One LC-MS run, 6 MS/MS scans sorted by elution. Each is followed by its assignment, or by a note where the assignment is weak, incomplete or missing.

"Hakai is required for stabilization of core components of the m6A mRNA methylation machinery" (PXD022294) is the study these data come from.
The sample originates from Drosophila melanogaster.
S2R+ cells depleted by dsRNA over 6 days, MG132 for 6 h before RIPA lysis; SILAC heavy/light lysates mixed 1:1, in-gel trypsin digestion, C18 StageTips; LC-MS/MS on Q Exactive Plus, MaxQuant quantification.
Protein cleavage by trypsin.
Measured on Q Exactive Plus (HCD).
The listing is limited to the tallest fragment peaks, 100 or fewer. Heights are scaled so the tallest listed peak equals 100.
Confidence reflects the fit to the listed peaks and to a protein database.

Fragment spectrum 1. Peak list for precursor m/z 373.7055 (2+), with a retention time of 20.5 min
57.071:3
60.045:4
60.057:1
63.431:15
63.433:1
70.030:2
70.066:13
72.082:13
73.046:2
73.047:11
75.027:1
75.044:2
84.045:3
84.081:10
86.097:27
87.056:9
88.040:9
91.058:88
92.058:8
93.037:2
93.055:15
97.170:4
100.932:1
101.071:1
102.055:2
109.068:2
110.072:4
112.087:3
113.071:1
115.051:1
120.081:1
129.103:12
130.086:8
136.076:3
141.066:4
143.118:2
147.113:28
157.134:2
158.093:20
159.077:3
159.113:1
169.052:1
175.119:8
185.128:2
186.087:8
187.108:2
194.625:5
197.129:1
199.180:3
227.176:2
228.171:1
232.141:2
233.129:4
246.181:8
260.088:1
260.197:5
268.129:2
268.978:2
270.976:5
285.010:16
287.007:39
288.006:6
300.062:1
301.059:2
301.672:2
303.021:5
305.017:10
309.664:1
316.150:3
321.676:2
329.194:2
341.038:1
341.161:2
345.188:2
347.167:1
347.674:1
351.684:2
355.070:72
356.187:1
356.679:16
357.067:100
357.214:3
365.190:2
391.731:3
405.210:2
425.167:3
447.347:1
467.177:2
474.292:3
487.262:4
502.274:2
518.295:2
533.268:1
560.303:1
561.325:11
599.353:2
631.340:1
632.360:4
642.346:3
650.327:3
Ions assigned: 147.113 = y1; 246.181 = y2; 474.292 = y4; 561.325 = y5; 632.360 = y6; 186.087 = b2; 129.103 = y1-H2O; 130.086 = y1-NH3; 228.171 = y2-H2O; 357.214 = y3-H2O; 87.056 = a1; 158.093 = a2; 365.190 = precursor-NH3++; 60.045 = immonium S; 72.082 = immonium V; 84.045 = immonium E-H2O; 84.081 = immonium K-NH3; 102.055 = immonium E
Proposed peptide: NASVEVK [likely]

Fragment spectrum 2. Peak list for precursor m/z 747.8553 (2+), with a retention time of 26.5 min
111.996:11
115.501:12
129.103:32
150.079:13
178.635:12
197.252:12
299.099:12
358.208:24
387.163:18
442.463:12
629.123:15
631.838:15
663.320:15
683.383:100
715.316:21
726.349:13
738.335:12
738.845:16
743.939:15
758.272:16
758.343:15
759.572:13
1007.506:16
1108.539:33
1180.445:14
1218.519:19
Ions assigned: nothing assigned
Proposed peptide: unidentified

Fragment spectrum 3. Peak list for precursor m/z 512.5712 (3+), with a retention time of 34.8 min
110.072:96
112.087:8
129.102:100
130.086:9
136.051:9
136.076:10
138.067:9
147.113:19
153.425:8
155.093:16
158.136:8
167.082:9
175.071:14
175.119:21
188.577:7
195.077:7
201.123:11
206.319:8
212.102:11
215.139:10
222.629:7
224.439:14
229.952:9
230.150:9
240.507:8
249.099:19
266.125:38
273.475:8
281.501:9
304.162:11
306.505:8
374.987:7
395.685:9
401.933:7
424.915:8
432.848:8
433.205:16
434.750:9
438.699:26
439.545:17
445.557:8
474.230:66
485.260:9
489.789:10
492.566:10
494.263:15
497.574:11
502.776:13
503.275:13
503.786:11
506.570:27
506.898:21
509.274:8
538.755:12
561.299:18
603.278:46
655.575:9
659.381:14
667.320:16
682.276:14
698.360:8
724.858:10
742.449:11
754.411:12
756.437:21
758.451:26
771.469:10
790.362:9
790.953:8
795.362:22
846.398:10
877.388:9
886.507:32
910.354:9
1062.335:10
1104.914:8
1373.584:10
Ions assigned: 175.119 = y1; 304.162 = y2; 433.205 = y3; 561.299 = y4; 438.699 = y6++; 538.755 = y8++; 603.278 = y9++; 667.320 = y10++; 474.230 = y11+++; 175.071 = a2; 506.570 = precursor-H2O+++; 506.898 = precursor-NH3+++; 112.087 = immonium R-NH3
Proposed peptide: DSKETVSC(+125.05)KEER [confident]
Modifications: N-ethylmaleimide on C8 | Elemental formula: C61H102N18O26S | Theoretical neutral mass: 1534.6933 Da

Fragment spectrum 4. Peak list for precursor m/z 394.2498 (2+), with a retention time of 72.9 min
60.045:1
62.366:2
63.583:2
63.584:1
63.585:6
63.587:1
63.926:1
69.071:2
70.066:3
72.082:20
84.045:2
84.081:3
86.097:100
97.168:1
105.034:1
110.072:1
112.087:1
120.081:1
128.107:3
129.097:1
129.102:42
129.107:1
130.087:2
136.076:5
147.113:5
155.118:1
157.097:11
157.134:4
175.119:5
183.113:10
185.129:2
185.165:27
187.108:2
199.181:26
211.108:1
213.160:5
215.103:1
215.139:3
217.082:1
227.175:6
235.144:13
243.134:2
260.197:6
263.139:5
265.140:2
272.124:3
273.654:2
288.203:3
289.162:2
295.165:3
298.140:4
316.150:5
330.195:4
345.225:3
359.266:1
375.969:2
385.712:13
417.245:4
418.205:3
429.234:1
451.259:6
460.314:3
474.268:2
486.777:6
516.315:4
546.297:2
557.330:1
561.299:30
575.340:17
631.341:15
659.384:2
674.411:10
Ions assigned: 147.113 = y1; 260.197 = y2; 359.266 = y3; 460.314 = y4; 575.340 = y5; 674.411 = y6; 213.160 = b2; 429.234 = b4; 129.102 = y1-H2O; 130.087 = y1-NH3; 557.330 = y5-H2O; 185.165 = a2; 187.108 = internal VD-CO; 215.103 = internal VD; 217.082 = internal DT; 298.140 = internal VDT-H2O; 316.150 = internal VDT; 72.082 = immonium V; 84.081 = immonium K-NH3; 86.097 = immonium L/I
Proposed peptide: IVDTVLK [probable]
Modifications: none | Elemental formula: C36H66N8O11 | Theoretical neutral mass: 786.4851 Da

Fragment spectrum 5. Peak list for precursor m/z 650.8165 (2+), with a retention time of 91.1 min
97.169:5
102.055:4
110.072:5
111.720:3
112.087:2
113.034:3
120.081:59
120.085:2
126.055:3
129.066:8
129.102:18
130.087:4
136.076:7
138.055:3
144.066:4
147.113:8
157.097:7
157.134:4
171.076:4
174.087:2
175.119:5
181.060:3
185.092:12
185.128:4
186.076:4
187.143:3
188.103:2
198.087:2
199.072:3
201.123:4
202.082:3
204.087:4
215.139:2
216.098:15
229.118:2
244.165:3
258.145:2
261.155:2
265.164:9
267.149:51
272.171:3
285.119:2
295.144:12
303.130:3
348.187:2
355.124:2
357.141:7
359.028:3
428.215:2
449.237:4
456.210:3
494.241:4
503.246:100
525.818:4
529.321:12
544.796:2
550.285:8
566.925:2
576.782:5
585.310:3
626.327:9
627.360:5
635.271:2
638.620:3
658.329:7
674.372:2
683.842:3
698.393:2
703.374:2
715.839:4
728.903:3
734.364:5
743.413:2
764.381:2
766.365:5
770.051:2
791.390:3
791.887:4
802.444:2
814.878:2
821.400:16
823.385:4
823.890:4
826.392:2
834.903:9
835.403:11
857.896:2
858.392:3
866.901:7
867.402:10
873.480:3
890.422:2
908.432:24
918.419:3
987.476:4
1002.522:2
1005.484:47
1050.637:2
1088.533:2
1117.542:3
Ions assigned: nothing assigned
Proposed peptide: no peptide assigned
Some peaks fit a peptide that may have been co-isolated: FFPSGDVTTSNK/2 at m/z 650.31, with 147.113 = y1; 261.155 = y2; 295.144 = b2; 348.187 = y3; 449.237 = y4; 550.285 = y5; 764.381 = y7; 821.400 = y8; 908.432 = y9; 1005.484 = y10

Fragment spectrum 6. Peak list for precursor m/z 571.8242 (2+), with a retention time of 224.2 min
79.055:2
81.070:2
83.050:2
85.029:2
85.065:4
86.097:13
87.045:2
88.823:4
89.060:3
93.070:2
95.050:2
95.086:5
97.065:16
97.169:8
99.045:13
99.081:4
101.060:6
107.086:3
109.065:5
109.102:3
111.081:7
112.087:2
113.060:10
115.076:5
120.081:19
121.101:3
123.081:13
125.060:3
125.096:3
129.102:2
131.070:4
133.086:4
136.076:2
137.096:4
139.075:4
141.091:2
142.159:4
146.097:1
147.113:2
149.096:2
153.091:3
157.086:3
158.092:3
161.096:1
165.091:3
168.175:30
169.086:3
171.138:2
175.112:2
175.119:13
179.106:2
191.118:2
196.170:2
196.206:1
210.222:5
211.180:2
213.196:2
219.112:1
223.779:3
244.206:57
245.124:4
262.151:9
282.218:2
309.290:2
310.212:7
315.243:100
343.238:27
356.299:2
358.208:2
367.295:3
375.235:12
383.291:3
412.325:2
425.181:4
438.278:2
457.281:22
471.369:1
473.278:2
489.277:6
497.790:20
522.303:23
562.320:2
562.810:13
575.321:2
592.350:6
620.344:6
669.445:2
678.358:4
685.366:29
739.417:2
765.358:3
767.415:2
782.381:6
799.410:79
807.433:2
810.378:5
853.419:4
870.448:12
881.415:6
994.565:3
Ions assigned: nothing assigned
Proposed peptide: none found